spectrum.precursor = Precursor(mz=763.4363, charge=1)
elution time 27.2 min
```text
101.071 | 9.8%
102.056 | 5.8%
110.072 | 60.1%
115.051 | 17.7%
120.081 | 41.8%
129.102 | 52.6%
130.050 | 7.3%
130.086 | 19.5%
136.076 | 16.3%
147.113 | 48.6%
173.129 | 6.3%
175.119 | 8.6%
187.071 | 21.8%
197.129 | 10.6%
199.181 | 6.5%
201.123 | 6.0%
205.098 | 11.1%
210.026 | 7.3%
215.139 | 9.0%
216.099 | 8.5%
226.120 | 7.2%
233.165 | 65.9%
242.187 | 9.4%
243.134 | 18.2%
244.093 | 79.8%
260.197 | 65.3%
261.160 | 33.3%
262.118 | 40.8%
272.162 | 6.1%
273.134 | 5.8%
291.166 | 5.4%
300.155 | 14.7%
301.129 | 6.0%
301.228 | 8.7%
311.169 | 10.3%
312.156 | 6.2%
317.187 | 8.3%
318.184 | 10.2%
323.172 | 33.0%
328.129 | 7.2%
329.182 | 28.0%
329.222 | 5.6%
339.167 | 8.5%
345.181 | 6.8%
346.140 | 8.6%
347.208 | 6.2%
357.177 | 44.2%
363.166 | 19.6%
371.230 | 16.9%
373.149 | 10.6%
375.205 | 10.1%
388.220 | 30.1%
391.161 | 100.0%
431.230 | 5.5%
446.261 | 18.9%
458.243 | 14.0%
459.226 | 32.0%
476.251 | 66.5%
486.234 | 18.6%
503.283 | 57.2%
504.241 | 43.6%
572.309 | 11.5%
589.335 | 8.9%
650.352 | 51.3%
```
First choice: IFGGEIK
Certainty: almost certain, 99%
Intensity explained: 63% | Backbone bonds with an ion: 6 of 6 | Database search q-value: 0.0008 | From protein: Protein disulfide-isomerase (P4hb, P09103) | Residues: 250-256 | Organism: Mus musculus | Neutral mass: 762.429 Da | Order not fixed by the main ion series: none
Interpreted peaks: 102.056 (immonium E) | 120.081 (immonium F) | 129.102 (y1-18) | 147.113 (y1) | 233.165 (a2) | 242.187 (y2-18) | 244.093 (int GGE) | 260.197 (y2) | 261.160 (b2) | 262.118 (int FGG) | 300.155 (int GEI) | 318.184 (b3) | 347.208 (a4) | 357.177 (int GGEI) | 371.230 (y3-18) | 375.205 (b4) | 391.161 (int FGGE) | 446.261 (y4) | 476.251 (a5) | 486.234 (b5-18) | 503.283 (y5) | 504.241 (b5) | 650.352 (y6)

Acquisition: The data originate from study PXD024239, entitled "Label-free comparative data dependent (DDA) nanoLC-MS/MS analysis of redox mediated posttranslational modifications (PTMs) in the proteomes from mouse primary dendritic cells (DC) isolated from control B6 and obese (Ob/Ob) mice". The sample is from Mus musculus. The enzyme used for digestion was trypsin. Acquisition instrument: Q Exactive HF.